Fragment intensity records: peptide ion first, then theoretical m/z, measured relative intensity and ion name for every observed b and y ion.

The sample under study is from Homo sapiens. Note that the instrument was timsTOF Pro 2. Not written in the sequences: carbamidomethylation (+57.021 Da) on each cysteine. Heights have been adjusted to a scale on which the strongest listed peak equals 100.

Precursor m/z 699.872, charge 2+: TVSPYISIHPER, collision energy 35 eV
401.214	66	y3+
538.273	68	y4+
548.271	15	b5+
651.357	12	y5+
661.356	33	b6+
738.389	100	y6+
851.473	20	y7+
1014.537	13	y8+
1111.589	26	y9+
1198.621	27	y10+

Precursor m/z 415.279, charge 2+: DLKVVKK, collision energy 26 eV
275.208	31	y2+
357.213	31	b3+
374.276	25	y3+
456.282	40	b4+
473.345	53	y4+
555.350	7	b5+
601.440	100	y5+
683.445	16	b6+
714.524	23	y6+

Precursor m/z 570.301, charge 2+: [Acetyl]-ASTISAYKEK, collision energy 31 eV
276.155	8	y2+
302.135	17	b3+
404.250	18	y3+
415.219	17	b4+
502.251	15	b5+
567.314	21	y4+
573.288	14	b6+
638.351	33	y5+
725.383	100	y6+
736.351	9	b7+
838.467	45	y7+
939.515	17	y8+
993.489	10	b9+
1026.547	17	y9+

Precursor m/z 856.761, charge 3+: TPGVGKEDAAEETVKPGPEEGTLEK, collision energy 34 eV
355.198	3	b4+
642.346	12	y12++
643.299	13	b13++
676.351	12	y6+
756.881	8	b15++
833.918	8	b17++
855.421	11	b9+
857.431	100	y16++
1011.487	4	b20++
1056.521	11	y10+
1184.616	7	y11+
1185.587	8	y23++
1285.591	9	b13+
1384.659	7	b14+
1512.754	9	b15+

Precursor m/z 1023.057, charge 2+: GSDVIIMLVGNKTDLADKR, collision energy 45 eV
303.214	100	y2+
359.156	39	b4+
472.240	62	b5+
585.324	70	b6+
602.362	34	y5+
716.365	54	b7+
717.389	88	y6+
818.437	68	y7+
829.449	76	b8+
1117.596	34	y10+
1216.664	14	y11+
1329.749	30	y12+
1443.751	68	b14+
1573.873	54	y14+

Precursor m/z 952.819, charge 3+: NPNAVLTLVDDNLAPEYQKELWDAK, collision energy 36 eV
397.183	100	b4+
496.251	37	b5+
519.256	45	y4+
609.336	35	b6+
632.340	17	y5+
655.325	63	y10++
703.851	50	y11++
710.383	44	b7+
739.370	30	y12++
795.912	57	y13++
910.447	53	y15++
922.536	10	b9+
967.960	55	y16++
1017.494	52	y17++
1074.036	39	y18++
1124.560	45	y19++
1152.589	47	b11+
1180.600	36	y9+
1181.102	46	y20++
1230.636	84	y21++
1262.640	11	b22++
1266.155	69	y22++
1266.632	33	b12+
1406.695	44	y11+
1450.754	23	b14+

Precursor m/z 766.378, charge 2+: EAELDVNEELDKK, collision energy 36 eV
275.208	65	y2+
330.130	100	b3+
390.235	39	y3+
443.214	58	b4+
503.319	9	y4+
558.241	42	b5+
632.361	45	y5+
657.309	37	b6+
761.404	9	y6+
771.352	30	b7+
875.447	20	y7+
974.515	42	y8+
1029.437	44	b9+
1089.542	32	y9+
1142.521	19	b10+
1202.626	40	y10+
1257.548	15	b11+
1331.669	9	y11+
1402.706	33	y12+

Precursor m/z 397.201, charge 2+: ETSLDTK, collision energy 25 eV
248.160	35	y2+
363.187	26	y3+
476.271	29	y4+
563.304	100	y5+
664.351	21	y6+

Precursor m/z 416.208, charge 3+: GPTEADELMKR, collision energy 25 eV
303.214	64	y2+
385.172	53	b4+
396.208	43	y6++
431.726	73	y7++
434.254	69	y3+
496.247	51	y8++
546.771	66	y9++
547.338	75	y4+
571.236	31	b6+
595.298	67	y10++
676.381	62	y5+
700.278	15	b7+
791.408	100	y6+
862.445	57	y7+
991.488	15	y8+
1092.535	15	y9+